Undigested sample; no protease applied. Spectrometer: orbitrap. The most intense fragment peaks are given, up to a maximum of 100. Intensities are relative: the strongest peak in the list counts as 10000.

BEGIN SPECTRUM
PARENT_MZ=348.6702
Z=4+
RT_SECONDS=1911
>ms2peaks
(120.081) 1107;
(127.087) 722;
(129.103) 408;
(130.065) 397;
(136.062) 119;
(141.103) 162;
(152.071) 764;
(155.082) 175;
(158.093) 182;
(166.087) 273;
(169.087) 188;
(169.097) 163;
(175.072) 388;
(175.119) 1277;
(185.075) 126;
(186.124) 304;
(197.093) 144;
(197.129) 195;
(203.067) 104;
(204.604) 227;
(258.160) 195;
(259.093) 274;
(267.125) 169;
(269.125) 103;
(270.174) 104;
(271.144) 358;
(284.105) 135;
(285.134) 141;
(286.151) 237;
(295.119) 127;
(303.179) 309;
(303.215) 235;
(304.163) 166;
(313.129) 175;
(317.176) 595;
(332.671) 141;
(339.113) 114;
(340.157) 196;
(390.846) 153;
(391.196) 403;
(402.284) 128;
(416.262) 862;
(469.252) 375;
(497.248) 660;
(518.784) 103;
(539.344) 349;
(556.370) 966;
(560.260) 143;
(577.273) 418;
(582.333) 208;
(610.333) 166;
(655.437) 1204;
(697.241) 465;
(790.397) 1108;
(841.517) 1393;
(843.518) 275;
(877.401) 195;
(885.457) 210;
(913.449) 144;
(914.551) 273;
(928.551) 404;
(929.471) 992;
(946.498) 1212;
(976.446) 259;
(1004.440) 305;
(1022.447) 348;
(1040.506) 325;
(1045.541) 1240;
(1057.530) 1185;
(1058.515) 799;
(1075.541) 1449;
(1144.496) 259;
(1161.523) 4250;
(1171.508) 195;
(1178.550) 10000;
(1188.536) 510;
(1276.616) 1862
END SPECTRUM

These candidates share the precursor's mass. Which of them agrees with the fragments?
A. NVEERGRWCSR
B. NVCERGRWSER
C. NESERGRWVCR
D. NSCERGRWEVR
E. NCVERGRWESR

B, sequence NVCERGRWSER. Looking at matched b and y ions, we get 2 for A, 8 for B, 1 for C, 1 for D and 6 for E.

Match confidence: 99%
Peak labels:
158.09  y1-NH3+
175.12  y1+
186.12  a2+
197.09  b2-NH3+
286.15  y2-H2O+
304.16  y2+
391.20  y3+
577.27  y4+
790.40  y6+
929.47  y7-NH3+
946.50  y7+
1057.53  y8-H2O+
1058.52  y8-NH3+
1075.54  y8+
1161.52  y9-NH3+
1178.55  y9+